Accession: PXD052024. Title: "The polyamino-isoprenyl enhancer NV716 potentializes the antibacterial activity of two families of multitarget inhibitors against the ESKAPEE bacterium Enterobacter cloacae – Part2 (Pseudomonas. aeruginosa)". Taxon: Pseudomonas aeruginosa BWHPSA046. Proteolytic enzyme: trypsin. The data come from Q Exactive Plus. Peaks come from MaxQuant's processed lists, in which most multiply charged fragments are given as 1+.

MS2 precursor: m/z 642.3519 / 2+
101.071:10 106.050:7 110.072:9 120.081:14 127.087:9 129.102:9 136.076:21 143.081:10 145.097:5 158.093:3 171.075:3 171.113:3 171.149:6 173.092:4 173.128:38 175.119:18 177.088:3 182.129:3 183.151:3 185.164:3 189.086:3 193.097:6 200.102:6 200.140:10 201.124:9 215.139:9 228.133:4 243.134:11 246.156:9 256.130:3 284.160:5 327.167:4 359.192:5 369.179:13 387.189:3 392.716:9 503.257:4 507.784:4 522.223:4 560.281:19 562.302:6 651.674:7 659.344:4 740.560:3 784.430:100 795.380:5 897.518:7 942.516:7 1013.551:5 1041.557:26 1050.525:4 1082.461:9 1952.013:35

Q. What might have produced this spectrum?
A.
#1 LEGSLPLAEQAR: near certain

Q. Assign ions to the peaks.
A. 101.071 Imm-Q, 158.093 y1-NH3+, 175.119 y1+, 215.139 a2+, 243.134 b2+, 246.156 y2+, 359.192 a4+, 369.179 b4-H2O+, 387.189 b4+, 392.716 y7++, 503.257 y4+, 784.430 y7+, 897.518 y8+, 1041.557 y10+

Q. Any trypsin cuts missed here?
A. The peptide contains none.